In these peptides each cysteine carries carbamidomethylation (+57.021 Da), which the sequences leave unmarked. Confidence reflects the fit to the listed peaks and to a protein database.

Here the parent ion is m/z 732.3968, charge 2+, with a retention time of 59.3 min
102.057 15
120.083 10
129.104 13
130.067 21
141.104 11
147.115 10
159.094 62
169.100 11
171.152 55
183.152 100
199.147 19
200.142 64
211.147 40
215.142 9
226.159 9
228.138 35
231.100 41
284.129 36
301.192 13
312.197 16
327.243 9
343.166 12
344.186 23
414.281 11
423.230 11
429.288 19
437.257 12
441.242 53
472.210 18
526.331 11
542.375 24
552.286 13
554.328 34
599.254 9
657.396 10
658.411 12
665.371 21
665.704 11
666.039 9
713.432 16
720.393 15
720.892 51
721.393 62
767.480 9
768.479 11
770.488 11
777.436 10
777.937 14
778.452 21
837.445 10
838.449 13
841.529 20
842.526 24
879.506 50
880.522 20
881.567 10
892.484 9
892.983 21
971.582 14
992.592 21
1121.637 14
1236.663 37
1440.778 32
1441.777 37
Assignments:
y3: 437.257
y4: 552.286
y5: 665.371
y6: 778.452
y7: 879.506
y8: 992.592
y9: 1121.637
y10: 1236.663
b2: 228.138
b3: 343.166
b4: 472.210
a2: 200.142
internal EIT: 344.186
Imm-E: 102.057
Rank 1: NLDEITLLDVYR
Reliability: probable, 90%
PTMs: none
Precursor mass error: +8.4 ppm
Matched intensity: 24%
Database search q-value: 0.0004
Neutral mass: 1462.779 Da
Residues whose order the peaks leave open: N1-L2, V10-R12
Likely also present: KVVPITEIPADWEALDIGPK, charge 3, m/z 731.08; its peaks: y1 147.115, y3 301.192, b3 327.243, y7 713.432, b7 767.480

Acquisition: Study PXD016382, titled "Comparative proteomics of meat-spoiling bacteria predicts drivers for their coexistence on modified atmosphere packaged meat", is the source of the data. Sample details: material: bacterial cells; medium: meat simulation medium; time: exponential growth phase. Protein digestion was performed with trypsin. Instrument used: Q Exactive HF-X. Fragmentation used: HCD.